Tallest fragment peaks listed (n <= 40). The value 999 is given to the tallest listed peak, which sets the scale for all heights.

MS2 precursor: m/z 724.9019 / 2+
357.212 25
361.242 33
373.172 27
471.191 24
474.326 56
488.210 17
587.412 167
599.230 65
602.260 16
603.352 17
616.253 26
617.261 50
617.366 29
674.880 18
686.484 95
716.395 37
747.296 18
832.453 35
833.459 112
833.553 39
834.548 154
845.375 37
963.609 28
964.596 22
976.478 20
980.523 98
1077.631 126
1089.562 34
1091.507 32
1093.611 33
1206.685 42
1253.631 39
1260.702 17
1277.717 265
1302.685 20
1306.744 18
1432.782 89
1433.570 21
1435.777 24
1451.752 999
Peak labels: {"587.412": "y4", "686.484": "y5", "599.230": "b6-17", "474.326": "y3", "833.553": "y6", "716.395": "precursor-17^2", "845.375": "b8-17", "361.242": "y2", "373.172": "b4", "616.253": "b6", "1302.685": "b11", "603.352": "y9^2"}
Proposed sequence: TAAENEFVLLK(hib)K
Estimated confidence: 80%
Other candidates: TAAENEFVLLKK(hib) [10%]
Positional isomers that this scan does not fully resolve.
Neutral mass: 1447.789 Da

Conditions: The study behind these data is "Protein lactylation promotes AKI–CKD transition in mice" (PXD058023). Organism: Mus musculus. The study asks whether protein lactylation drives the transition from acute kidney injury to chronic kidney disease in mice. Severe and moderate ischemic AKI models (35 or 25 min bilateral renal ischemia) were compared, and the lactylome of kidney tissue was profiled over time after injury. Sample conditions: material: kidney. Protein digestion was performed with trypsin. Tandem mass spectra were obtained on timsTOF Pro. Multiply charged fragments may be listed at their singly charged m/z, since the data were charge-deconvoluted.